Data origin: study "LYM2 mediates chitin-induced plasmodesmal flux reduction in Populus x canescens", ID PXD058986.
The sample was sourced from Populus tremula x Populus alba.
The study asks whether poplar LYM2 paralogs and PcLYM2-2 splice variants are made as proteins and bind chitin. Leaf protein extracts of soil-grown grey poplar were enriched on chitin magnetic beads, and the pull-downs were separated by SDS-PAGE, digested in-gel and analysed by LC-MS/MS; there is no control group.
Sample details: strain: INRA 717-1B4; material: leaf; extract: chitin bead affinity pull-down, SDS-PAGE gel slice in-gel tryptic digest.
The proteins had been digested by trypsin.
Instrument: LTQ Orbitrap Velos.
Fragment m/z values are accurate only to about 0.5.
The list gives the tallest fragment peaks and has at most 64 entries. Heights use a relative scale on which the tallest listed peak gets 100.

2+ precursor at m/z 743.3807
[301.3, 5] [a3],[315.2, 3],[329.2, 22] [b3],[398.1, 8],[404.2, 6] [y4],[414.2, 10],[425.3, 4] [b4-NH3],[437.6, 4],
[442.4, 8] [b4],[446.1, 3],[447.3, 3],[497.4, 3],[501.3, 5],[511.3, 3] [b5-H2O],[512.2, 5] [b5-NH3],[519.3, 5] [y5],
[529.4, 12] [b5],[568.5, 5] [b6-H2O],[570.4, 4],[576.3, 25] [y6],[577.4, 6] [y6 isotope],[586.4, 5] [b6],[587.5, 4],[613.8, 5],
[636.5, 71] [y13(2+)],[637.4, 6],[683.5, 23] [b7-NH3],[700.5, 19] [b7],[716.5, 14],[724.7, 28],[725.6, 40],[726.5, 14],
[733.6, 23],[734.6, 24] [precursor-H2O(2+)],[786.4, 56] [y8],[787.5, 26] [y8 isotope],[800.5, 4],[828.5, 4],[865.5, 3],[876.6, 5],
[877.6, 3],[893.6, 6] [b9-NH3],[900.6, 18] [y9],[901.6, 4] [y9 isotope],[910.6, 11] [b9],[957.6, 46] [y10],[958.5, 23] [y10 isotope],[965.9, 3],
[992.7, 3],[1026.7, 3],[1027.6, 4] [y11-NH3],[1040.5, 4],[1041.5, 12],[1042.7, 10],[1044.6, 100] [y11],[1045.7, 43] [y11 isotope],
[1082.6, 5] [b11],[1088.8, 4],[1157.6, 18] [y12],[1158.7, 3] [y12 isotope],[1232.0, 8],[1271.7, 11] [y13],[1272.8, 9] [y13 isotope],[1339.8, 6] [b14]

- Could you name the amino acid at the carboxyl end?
  K = lysine.

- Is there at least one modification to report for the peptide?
  No reportable modification.

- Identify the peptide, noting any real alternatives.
  TLNISGNPIGDEGAK
Confidence: very strong

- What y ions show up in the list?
  y4, y5, y6, y8, y9, y10, y11, y12 and y13.

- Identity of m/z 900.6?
  Identity of m/z 900.6: y9 - the last 9 residues (NPIGDEGAK), charge 1+.

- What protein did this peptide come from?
  Uncharacterized protein (POPTR_008G193700, B9HLW6, Populus trichocarpa), residues 222 to 236 (not unique: other genes encoding it, 2).